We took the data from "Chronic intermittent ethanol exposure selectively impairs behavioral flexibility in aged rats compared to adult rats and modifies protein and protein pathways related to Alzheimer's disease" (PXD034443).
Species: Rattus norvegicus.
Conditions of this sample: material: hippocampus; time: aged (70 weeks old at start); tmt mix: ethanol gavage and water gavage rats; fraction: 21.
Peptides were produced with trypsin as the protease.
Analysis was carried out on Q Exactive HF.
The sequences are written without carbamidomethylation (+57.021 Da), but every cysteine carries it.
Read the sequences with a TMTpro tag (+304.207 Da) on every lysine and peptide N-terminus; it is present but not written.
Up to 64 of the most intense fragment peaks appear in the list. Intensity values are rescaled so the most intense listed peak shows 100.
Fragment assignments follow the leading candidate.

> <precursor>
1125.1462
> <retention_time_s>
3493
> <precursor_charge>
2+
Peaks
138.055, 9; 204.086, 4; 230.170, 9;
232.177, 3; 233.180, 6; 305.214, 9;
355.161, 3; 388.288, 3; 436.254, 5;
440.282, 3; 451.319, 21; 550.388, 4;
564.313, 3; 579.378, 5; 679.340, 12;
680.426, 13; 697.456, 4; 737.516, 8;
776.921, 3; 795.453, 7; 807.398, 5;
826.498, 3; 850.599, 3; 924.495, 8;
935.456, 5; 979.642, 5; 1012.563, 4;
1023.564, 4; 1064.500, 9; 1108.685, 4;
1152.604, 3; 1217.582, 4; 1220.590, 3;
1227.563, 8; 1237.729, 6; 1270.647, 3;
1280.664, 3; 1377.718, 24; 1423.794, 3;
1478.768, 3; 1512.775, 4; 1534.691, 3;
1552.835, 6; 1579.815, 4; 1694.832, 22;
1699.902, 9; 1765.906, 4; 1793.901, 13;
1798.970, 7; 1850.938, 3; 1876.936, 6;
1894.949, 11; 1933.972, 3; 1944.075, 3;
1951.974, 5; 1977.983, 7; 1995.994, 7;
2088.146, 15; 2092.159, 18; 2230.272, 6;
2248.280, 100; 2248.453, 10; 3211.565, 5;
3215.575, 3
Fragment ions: 451.319: y1 +K | 550.388: y2 +V | 697.456: y3 +F | 826.498: y4 +E | 1012.563: y6 +GE | 1270.647: y8 +EE | 1512.775: y10 +LE | 737.516: b1 +K | 850.599: b2 +L | 979.642: b3 +E | 1108.685: b4 +E | 1237.729: b5 +E | 1423.794: b7 +GE | 1552.835: b8 +E | 776.921: b8++ | 1699.902: b9 +F | 1798.970: b10 +V | 680.426: y3-NH3 | 305.214: cleaved tag
Peptide matches:
- KLEEEGEEFVK - secure
Modified residues: only the fixed ones
Elemental formula: C83[13C]21H168N16[15N]6O31
Cleavages seen: 9 of 10
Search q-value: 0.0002
Precursor neutral mass: 2248.278 Da